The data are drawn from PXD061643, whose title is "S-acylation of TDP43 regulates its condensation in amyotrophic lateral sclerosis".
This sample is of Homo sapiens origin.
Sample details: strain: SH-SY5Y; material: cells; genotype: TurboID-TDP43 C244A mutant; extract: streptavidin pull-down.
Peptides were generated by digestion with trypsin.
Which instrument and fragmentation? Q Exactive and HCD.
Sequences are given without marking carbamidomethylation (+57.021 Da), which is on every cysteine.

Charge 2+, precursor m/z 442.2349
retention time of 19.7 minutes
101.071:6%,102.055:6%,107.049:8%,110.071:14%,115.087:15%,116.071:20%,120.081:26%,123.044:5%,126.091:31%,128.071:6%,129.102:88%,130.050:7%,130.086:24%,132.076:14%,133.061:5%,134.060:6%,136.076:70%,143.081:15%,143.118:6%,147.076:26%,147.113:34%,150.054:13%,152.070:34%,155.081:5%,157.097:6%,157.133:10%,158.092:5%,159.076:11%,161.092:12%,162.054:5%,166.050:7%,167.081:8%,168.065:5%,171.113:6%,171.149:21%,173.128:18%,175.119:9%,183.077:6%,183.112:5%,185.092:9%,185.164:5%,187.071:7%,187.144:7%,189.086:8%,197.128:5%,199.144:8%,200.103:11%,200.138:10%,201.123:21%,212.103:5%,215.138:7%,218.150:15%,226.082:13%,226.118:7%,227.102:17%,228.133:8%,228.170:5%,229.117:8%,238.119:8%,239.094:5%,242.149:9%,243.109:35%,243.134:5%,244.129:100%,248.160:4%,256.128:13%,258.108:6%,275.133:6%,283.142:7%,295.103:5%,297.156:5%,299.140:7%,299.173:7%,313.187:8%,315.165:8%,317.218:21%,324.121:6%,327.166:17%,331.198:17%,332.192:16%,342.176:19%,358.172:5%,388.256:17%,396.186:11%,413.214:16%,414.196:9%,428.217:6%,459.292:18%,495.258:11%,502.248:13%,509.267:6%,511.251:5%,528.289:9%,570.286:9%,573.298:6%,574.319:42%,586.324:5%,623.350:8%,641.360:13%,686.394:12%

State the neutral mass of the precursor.
M = (m/z − 1.00728) × 2 = 882.455 Da.

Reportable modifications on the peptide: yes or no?
Nope.

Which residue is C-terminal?
Q (glutamine).

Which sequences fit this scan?
NQVALNPQ
P(correct): 99%
Close rivals: none close

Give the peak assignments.
y1 147.076
y2 244.129
y3 358.172
y6 641.360
b2 243.109
b3 342.176
b4 413.214
y1-NH3 130.050
y2-H2O 226.118
y2-NH3 227.102
b2-NH3 226.082
b4-NH3 396.186
b5-NH3 509.267
imm. Q 101.071

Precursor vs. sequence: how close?
m/z (calc) = 442.2352; error = -0.8 ppm.

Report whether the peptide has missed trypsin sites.
No, none.

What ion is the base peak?
The m/z 244.129 peak is y2, meaning the last 2 residues (PQ), charge 1+.